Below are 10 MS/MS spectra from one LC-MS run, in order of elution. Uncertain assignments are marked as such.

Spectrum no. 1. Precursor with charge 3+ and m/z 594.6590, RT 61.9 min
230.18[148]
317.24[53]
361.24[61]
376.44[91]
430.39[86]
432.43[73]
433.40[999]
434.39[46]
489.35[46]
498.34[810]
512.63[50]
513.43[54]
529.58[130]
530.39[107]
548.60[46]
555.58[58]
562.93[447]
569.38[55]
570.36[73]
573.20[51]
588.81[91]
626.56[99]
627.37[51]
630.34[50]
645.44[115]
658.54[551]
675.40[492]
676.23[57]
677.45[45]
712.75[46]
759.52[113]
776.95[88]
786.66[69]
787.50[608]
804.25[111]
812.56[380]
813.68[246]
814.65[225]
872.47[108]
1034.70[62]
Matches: {"(tmt)-SLVEESQLPDGK(tmt) with a sodium ion in place of a proton (+21.982 Da); the site is not settled": "90%"}
From protein: Titin (Ttn, A2ASS6)
Position in protein: 1805-1816
Measured neutral mass: 1780.955 Da
Peak labels:
317.24: b1+
376.44: y1+
430.39: b2+
433.40: y2+
434.39: y2+ isotope
489.35: y7-H2O++
498.34: y7++
529.58: b3+
562.93: y8++
570.36: y3+
588.81: parent-H2O+++
658.54: b4+
675.40: b10++
759.52: a5+
787.50: b5+

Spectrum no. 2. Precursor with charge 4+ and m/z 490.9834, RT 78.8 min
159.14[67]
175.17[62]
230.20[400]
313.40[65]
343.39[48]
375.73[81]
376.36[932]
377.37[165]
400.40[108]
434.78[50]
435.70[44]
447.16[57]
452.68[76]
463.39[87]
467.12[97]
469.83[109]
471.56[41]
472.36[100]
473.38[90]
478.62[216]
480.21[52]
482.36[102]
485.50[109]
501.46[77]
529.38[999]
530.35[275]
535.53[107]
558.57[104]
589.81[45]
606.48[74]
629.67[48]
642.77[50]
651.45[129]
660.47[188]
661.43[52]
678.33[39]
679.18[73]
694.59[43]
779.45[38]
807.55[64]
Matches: no reliable match
Measured neutral mass: 1959.904 Da

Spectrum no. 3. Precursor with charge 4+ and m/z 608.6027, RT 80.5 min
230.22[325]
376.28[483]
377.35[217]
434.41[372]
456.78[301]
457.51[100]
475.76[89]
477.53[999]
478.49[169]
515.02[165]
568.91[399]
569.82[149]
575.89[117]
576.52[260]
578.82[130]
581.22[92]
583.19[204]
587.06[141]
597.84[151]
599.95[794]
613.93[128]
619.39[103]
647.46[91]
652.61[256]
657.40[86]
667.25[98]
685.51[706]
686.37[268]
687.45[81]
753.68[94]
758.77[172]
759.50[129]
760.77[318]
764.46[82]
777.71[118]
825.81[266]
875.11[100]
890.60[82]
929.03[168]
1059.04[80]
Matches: {"(tmt)-FGPPGPPGK(tmt)PEISNVTK(tmt) + a sodium ion in place of a proton (+21.982 Da) (site open)": "90%"}
From protein: Titin (Ttn, A2ASS6)
Position in protein: 22358-22374
Measured neutral mass: 2430.382 Da
Peak labels:
376.28: y1+
434.41: b2+
477.53: y2+
478.49: y2+ isotope
576.52: y3+
583.19: y12+++
647.46: b9++
685.51: b5+
686.37: b5+ isotope
759.50: y5-H2O+
764.46: b6-H2O+
825.81: y11++
890.60: y6+

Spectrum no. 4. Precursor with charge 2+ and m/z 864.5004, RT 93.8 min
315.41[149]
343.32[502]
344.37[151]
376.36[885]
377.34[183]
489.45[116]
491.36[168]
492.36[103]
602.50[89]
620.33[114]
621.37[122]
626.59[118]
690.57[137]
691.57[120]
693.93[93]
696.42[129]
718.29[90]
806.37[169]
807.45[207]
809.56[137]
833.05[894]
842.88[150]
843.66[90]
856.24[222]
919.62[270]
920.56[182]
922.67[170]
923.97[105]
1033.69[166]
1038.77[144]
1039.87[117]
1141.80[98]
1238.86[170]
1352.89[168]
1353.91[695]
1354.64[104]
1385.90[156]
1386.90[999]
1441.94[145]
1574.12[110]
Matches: {"(tmt)-LPANALLGEEN(deam)K(tmt)": "99%"}
PTMs: a TMT 6/10/11-plex tag on the N-terminus, deamidation on N11 and a TMT 6/10/11-plex tag on K12
Formula: C71[13C]8H132N16[15N]2O24
Theoretical neutral mass: 1726.9871 Da
Mass error: -0.5 ppm
Bonds covered: 7 of 11
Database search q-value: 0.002
From protein: Long-chain specific acyl-CoA dehydrogenase, mitochondrial (Acadl, P51174)
Position in protein: 268-279
Measured neutral mass: 1726.986 Da
Order not shown by the fragments: P2-A5, G8-E9
Peak labels:
315.41: a1+
343.32: b1+
376.36: y1+
377.34: y1+ isotope
491.36: y2+
602.50: y3-H2O+
620.33: y3+
696.42: b5+
806.37: y5+
809.56: b6+
919.62: y6+
920.56: y6+ isotope
922.67: b7+
1352.89: b11+
1385.90: y11+

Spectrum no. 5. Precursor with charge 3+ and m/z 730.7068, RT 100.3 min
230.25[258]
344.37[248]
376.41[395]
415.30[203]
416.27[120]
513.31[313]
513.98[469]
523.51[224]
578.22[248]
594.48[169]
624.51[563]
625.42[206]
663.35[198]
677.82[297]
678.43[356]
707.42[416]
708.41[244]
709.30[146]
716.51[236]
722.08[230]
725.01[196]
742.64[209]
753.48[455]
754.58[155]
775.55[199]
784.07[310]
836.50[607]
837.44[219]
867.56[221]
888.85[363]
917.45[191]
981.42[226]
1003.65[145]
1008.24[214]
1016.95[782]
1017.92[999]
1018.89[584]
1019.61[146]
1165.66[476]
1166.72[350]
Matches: {"(tmt)-NAYEESLEHLETFK(tmt) with a sodium ion in place of a proton (+21.982 Da); the site is not settled": "90%"}
Measured neutral mass: 2189.099 Da
Peak labels:
344.37: b1+
376.41: y1+
415.30: b2+
513.31: y6++
523.51: y2+
624.51: y3+
625.42: y3+ isotope
677.82: y9++
707.42: b4+
725.01: parent-H2O+++
742.64: y10++
775.55: y4+
784.07: b11++
836.50: b5+
837.44: b5+ isotope
888.85: y12++
1019.61: b7-NH3+
1165.66: b8+
1166.72: b8+ isotope

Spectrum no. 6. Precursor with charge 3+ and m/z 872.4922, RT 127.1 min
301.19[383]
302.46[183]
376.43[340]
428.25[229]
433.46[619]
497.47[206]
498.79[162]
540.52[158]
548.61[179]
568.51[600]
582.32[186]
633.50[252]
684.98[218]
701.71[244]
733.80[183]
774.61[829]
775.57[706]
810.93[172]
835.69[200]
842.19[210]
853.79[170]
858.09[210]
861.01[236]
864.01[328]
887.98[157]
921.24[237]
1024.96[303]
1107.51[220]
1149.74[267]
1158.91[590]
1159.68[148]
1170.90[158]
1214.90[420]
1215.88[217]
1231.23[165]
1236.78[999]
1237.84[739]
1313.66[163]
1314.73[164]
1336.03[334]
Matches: {"(tmt)-APVAPSNEATIVPTEIPTSLK(tmt) with a sodium ion in place of a proton (+21.982 Da) (unlocalised)": "90%"}
From protein: Nascent polypeptide-associated complex subunit alpha, muscle-specific form (Naca, P70670)
Position in protein: 855-875
Measured neutral mass: 2614.455 Da
Peak labels:
301.19: b1+
376.43: y1+
497.47: b3+
540.52: a4+
568.51: b4+
774.61: y5+
810.93: y13++
1024.96: y17++
1236.78: y9+
1237.84: y9+ isotope
1336.03: y10+

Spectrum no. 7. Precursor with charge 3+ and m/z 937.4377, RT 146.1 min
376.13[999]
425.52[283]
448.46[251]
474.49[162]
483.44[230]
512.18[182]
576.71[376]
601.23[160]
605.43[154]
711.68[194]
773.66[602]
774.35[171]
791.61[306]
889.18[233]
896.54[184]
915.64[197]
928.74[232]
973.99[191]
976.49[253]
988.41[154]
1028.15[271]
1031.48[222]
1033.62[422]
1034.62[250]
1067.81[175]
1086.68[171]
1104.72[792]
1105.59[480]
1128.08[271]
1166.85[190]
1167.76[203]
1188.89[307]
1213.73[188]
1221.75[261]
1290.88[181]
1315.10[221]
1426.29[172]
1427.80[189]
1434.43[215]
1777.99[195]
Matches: {"(tmt)-DNSNLYMVM(ox)EYVAGGEMFSHLR with an M+2 precursor": "65%", "(tmt)-DNSNLYM(ox)VMEYVAGGEMFSHLR with an M+2 precursor": "5%"}
Measured neutral mass: 2809.291 Da (M+2 peak)
Peak labels, taking the likeliest candidate:
425.52: y3+
773.66: b5+
976.49: y8+
1033.62: y9+
1034.62: y9+ isotope
1067.81: b7+
1086.68: y10-H2O+
1104.72: y10+
1105.59: y10+ isotope
1166.85: b8+ or y20-H2O++

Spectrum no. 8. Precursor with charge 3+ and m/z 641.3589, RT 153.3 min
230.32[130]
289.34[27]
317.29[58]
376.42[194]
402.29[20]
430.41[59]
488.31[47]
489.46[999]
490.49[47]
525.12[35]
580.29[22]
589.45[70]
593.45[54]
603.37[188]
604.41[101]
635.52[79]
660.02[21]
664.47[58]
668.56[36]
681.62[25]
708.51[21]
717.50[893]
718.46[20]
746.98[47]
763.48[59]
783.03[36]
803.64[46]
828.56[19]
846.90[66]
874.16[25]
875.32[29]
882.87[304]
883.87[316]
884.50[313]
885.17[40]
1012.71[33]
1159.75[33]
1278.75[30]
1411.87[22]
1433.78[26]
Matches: {"(tmt)-SIYAVFGSEIDLK(tmt) with a sodium ion in place of a proton (+21.982 Da) (unlocalised)": "90%"}
From protein: Platelet glycoprotein 4 (Cd36, Q08857)
Position in protein: 274-286
Measured neutral mass: 1921.055 Da
Peak labels:
289.34: a1+
317.29: b1+
376.42: y1+
402.29: a2+
430.41: b2+
489.46: y2+
490.49: y2+ isotope
580.29: y8++
593.45: b3+
603.37: b9++
635.52: parent-H2O+++
660.02: b10++
664.47: b4+
708.51: b11-H2O++
717.50: y4+
718.46: y4+ isotope
746.98: y11++
763.48: b5+
803.64: y12++
1012.71: y7+
1159.75: y8+
1433.78: b11+

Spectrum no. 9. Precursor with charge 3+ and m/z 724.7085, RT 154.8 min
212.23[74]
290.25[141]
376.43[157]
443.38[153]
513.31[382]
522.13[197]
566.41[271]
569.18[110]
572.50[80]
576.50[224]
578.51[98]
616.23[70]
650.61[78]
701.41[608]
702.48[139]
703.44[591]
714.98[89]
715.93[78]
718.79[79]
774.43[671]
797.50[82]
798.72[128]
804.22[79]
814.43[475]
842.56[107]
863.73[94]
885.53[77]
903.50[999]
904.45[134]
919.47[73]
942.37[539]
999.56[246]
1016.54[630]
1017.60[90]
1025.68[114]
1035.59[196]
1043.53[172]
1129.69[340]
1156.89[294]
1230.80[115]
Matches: {"(tmt)-DLNELQTLIEAHFEN(deam)R": "98%"}
PTMs: a TMT 6/10/11-plex tag on the N-terminus and deamidation on N15
Formula: C92[13C]4H151N24[15N]O32
Theoretical neutral mass: 2171.1062 Da
Mass error: -1.1 ppm
Bonds covered: 11 of 15
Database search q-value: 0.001
From protein: Troponin T, cardiac muscle (Tnnt2, P50752)
Position in protein: 111-126
Measured neutral mass: 2171.104 Da
Order not shown by the fragments: D1-N3, F13-E14, N15-R16
Peak labels:
290.25: y2+
566.41: y4+
572.50: b3+
616.23: y10++
701.41: b4+
702.48: b4+ isotope
703.44: y5+
718.79: parent-H2O+++
774.43: y6+
797.50: b5-NH3+
804.22: b12++
814.43: b5+
885.53: y7-H2O+
903.50: y7+
904.45: y7+ isotope
942.37: b14++
999.56: b15++ or y8-NH3+
1016.54: y8+
1017.60: y8+ isotope
1025.68: b7-H2O+
1043.53: b7+
1129.69: y9+
1156.89: b8+
1230.80: y10+

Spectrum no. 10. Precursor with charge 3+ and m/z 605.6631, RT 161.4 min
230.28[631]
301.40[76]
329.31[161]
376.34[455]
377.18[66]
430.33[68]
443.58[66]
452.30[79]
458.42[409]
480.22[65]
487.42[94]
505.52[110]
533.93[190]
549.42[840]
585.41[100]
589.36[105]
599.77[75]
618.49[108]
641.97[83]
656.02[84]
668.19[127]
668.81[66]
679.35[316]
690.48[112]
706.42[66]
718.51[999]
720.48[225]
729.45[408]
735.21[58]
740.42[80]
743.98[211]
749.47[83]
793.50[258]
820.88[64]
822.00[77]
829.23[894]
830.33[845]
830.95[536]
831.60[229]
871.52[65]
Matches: not identified
Measured neutral mass: 1813.967 Da

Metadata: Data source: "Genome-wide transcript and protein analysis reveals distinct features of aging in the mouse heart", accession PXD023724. The sample analysed here came from Mus musculus. Cross-sectional aging study of hearts from genetically diverse Diversity Outbred mice at 6, 12 and 18 months of age, combining transcriptome and TMT proteome data to find age-related changes and genetic loci modulating them. Ten mice of mixed age and sex were labelled per TMT 10-plex batch, and each batch was fractionated. Sample conditions: strain: Diversity Outbred; material: heart; mixed in run: 10 mice of ages 6, 12 and 18 months, both sexes. The protease here was trypsin. The fragmentation method was CID, and the measurements were made on Orbitrap Fusion. Fragment m/z values are accurate only to about 0.5.